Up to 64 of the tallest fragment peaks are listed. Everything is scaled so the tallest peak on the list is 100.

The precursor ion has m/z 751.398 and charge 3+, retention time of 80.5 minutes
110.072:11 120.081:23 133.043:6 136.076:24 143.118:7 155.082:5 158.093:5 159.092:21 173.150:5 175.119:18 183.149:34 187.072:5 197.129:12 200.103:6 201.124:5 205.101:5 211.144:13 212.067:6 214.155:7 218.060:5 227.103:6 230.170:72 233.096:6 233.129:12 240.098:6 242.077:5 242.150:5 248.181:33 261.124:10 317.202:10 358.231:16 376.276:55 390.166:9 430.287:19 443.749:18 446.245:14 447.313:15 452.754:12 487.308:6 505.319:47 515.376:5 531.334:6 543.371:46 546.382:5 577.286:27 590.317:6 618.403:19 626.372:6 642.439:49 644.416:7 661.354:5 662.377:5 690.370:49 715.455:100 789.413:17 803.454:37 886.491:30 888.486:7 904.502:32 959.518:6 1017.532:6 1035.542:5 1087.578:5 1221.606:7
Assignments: 715.455 y4, 230.170 cleaved tag, 376.276 y1, 690.370 b4, 505.319 y2, 803.454 b5, 183.149 PI-CO internal, 904.502 b6, 886.491 b6-H2O, 577.286 b3, 618.403 y3, 358.231 y4++, 446.245 b2, 211.144 PI internal, 197.129 VP internal, 317.202 b1, 1221.606 b9, 133.043 immonium C(cam), 233.096 TM internal, 1017.532 b7-H2O, 487.308 y2-H2O, 1035.542 b7, 205.101 TM-CO internal, 218.060 C[+57.0215]G internal, 187.072 AD internal, 662.377 a4
Rank 1: [+229.1629]-SEMLLTMADC[+57.0215]GVPIEK[+229.1629] [99%]
Molecular formula: C91[13C]8H168N20[15N]2O30S3
Calculated monoisotopic mass: 2251.1668 Da
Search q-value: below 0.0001
Residues the ladder does not order: A8-D9, C10-V12

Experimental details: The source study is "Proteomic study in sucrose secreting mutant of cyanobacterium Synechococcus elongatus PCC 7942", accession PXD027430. The sample was obtained from Synechococcus elongatus PCC 7942 = FACHB-805. Recorded for this sample: strain: PCC 7942. Digestion: trypsin. The measurements were made on Q Exactive HF.